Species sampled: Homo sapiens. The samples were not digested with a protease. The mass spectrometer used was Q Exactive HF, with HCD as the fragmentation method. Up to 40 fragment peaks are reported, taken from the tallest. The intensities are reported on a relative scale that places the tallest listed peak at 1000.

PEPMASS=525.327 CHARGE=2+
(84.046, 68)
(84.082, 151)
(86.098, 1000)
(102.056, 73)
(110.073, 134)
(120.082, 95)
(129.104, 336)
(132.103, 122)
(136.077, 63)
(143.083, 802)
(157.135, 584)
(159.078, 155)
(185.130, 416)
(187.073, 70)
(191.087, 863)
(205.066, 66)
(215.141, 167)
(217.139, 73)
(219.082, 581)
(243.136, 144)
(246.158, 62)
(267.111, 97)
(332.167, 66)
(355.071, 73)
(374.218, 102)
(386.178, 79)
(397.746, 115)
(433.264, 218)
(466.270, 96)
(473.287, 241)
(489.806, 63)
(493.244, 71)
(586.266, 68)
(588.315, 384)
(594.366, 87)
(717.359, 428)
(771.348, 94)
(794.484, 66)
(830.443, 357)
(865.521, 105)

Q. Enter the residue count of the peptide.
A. It contains 10 residues.

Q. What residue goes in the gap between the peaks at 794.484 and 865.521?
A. The gap comes to 71.037. The residue that fits is alanine (A), residue mass 71.037.

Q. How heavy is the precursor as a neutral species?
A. Take the m/z, subtract 1.00728, multiply what remains by 2, and you get 1048.639 Da.

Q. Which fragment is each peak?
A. imm(K-NH3) 84.082; imm(L/I) 86.098; imm(Y) 136.077; a2+ 157.135; b2+ 185.130; y7++ 397.746; y8++ 433.264; y4+ 466.270; y9++ 489.806; y5+ 594.366; y7+ 794.484; y8+ 865.521

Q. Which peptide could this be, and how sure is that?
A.
1. ALASLKKYGV	99%